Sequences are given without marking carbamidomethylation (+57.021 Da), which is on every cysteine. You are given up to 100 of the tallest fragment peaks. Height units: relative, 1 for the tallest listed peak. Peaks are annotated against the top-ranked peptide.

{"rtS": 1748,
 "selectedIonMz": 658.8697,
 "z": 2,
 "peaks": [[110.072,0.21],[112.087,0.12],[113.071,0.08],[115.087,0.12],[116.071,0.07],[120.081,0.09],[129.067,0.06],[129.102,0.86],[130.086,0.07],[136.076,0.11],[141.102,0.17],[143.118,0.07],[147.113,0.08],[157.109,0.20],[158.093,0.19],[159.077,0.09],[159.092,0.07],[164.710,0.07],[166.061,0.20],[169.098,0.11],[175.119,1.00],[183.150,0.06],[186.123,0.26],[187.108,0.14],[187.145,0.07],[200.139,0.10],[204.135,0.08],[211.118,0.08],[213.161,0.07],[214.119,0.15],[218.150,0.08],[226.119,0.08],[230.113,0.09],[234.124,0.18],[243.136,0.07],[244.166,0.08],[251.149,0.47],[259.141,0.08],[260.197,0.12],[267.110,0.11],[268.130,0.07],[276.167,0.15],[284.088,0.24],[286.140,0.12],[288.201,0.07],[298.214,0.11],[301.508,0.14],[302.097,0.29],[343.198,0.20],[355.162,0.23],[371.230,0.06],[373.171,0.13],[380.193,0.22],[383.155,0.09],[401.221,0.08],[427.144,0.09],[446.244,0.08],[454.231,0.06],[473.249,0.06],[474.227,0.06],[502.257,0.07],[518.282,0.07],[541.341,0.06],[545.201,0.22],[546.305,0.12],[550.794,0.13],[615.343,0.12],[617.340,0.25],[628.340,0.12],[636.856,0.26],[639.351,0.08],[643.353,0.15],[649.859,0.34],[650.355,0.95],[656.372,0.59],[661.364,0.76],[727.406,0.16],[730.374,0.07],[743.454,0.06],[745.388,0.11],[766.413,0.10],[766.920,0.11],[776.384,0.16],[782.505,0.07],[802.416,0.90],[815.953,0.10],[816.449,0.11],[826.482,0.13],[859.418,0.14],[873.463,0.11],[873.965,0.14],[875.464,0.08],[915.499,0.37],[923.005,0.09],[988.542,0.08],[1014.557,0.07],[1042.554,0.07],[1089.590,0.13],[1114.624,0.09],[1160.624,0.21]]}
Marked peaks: {"175.12": "y1 +R", "276.17": "y2 +T", "661.36": "y6", "776.38": "y7 +D", "875.46": "y8 +V", "988.54": "y9 +L", "1089.59": "y10 +T", "1160.62": "y11 +A", "541.34": "b5", "656.37": "b6 +D", "727.41": "b7 +A", "826.48": "b8 +V", "157.11": "y1-H2O", "158.09": "y1-NH3", "259.14": "y2-NH3", "473.25": "y4-H2O", "474.23": "y4-NH3", "643.35": "y6-H2O", "211.12": "b2-NH3", "639.35": "b6-NH3", "649.86": "parent-H2O++", "650.36": "parent-NH3++", "286.14": "int VDA", "112.09": "imm R-NH3"}
First choice: RATLVDAVNTTR
Estimated confidence: very high, 99%
Monoisotopic mass: 1315.7208 Da; Cleavages seen: 10 of 11; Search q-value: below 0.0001; Observed mass: 1315.725 Da

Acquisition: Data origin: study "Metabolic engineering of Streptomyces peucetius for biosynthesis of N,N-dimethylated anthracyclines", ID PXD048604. The biological material was derived from Streptomyces peucetius subsp. caesius. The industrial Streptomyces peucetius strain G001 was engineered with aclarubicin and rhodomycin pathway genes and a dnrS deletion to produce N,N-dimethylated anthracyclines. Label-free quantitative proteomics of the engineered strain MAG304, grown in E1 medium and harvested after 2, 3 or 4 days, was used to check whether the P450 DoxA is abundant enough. Proteolysis: trypsin. The instrument was Q Exactive HF, and the fragmentation method was HCD.